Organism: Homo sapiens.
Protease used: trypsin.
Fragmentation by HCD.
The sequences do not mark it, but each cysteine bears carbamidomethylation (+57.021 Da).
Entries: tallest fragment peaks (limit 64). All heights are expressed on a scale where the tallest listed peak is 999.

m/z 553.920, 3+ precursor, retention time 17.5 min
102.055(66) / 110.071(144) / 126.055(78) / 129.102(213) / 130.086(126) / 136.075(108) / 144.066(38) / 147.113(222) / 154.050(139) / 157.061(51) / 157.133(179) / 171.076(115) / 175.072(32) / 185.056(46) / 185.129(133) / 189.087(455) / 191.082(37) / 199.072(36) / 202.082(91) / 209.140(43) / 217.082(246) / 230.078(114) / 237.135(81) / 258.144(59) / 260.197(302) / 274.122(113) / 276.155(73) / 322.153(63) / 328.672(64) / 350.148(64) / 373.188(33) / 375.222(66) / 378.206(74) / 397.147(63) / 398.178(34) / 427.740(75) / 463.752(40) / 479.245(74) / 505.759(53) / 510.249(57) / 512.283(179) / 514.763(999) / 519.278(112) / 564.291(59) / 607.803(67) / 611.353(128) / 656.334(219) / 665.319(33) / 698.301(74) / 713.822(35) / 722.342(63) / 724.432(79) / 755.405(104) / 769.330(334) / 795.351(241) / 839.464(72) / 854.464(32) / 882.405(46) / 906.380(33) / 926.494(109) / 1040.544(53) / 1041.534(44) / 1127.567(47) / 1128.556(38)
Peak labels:
ion	m/z
y1	147.113
y2	276.155
y3	375.222
y4	512.283
y5	611.353
y6	724.432
y7	839.464
y8	926.494
y8^2	463.752
y9	1040.544
y10	1127.567
y10^2	564.291
y11^2	607.803
y12^2	665.319
y13^2	722.342
b2	217.082
y1-H2O	129.102
y1-NH3	130.086
y2-H2O	258.144
y13-NH3^2	713.822
b2-H2O	199.072
a2	189.087
immonium E	102.055
immonium H	110.071
Peptide: SENN(+0.98)SSNSDIVHVEK
How sure: strong
Alternatives: SEN(+0.98)NSSNSDIVHVEK (very weak)
Modified residues: deamidation on N4; Chemical formula: C66H106N20O30; Monoisotopic mass: 1658.7384 Da; Bonds covered: 13 of 14; Protein's organism: Homo sapiens; Residues whose order the peaks leave open: S1-E2